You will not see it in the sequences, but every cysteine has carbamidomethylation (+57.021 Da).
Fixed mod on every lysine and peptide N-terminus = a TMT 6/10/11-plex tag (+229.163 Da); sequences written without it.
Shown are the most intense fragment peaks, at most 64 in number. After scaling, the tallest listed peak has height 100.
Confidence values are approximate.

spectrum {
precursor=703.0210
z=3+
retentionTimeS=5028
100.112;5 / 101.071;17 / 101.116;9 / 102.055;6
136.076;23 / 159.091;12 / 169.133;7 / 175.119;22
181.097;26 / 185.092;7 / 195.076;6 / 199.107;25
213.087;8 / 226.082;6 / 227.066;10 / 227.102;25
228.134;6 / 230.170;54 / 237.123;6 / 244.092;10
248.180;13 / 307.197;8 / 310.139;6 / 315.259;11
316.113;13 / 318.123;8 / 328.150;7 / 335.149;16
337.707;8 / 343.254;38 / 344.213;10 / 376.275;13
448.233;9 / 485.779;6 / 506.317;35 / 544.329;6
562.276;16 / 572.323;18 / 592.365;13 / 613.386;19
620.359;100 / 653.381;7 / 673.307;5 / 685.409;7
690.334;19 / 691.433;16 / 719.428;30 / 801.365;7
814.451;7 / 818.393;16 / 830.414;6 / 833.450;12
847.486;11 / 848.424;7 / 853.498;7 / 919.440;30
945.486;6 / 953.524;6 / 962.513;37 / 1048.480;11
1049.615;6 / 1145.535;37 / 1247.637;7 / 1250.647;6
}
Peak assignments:
* 175.119 = y1 +R
* 335.149 = y2 +C
* 448.233 = y3 +L
* 562.276 = y4 +N
* 690.334 = y5 +Q
* 818.393 = y6 +Q
* 919.440 = y7 +T
* 1048.480 = y8 +E
* 1145.535 = y9 +P
* 801.365 = y13++
* 343.254 = b1 +L
* 506.317 = b2 +Y
* 620.359 = b3 +N
* 719.428 = b4 +V
* 847.486 = b5 +Q
* 962.513 = b6 +D
* 318.123 = y2-NH3
* 673.307 = y5-NH3
* 945.486 = b6-NH3
* 315.259 = a1
* 592.365 = a3
* 691.433 = a4
* 185.092 = int DP-CO
* 199.107 = int PE-CO
* 213.087 = int DP
* 227.102 = int PE
* 228.134 = int VQ
* 244.092 = int QD
* 310.139 = int PET-H2O
* 328.150 = int PET
* 101.071 = immonium Q
* 102.055 = immonium E
* 136.076 = immonium Y
* 230.170 = cleaved tag
Peptide: LYNVQDPETQQNLCR, 99%
Modified residues: only the fixed ones; Chemical formula: C86[13C]4H144N25[15N]O30S; Share of listed intensity explained: 71%; Bonds covered: 14 of 14

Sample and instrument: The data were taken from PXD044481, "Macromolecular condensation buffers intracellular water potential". The biological source of the sample is Mus musculus. The protease used was trypsin. Fragment spectra were generated by HCD and measured on Q Exactive.